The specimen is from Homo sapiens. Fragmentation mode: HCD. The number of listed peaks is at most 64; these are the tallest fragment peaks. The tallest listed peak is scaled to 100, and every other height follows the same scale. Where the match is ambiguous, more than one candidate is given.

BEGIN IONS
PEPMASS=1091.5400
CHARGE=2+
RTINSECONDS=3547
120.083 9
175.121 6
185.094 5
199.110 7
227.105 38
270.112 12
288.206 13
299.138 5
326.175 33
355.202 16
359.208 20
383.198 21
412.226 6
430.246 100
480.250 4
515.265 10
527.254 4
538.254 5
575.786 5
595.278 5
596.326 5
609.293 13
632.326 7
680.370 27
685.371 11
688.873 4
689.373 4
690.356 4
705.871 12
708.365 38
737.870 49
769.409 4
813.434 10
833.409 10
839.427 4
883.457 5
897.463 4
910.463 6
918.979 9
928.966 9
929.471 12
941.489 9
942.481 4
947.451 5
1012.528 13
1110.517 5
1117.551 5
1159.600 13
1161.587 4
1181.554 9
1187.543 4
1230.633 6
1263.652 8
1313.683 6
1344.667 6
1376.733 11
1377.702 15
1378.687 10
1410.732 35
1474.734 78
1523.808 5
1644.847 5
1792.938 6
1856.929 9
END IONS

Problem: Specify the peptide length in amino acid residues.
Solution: Number of residues: 19.

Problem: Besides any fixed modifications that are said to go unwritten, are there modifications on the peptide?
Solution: Yes, it carries oxidation on M16.

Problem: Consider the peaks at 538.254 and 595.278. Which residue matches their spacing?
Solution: Peak-to-peak difference 57.024; matches glycine (G), residue mass 57.021.

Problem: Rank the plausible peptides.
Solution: PEVPDGLPPVAYNPWM[Oxidation]DIR (confidence 99%)

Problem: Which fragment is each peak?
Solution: 175.12 y1, 288.21 y2, 833.41 y6, 947.45 y7, 1110.52 y8, 1181.55 y9, 1474.73 y12, 737.87 y12²⁺, 1644.85 y14, 1856.93 y16, 928.97 y16²⁺, 227.11 b2, 326.18 b3, 538.25 b5, 595.28 b6, 708.37 b7, 769.41 y6-CH4SO, 883.46 y7-CH4SO, 1117.55 y9-CH4SO, 1313.68 y11-CH4SO, 1410.73 y12-CH4SO, 705.87 y12-CH4SO²⁺, 690.36 b7-H2O, 199.11 a2, 680.37 a7, 270.11 PDG internal, 383.20 PDGL internal, 480.25 PDGLP internal, 929.47 y16²⁺ M+1

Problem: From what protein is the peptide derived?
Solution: Iduronate 2-sulfatase (IDS, P22304), residues 253 to 271.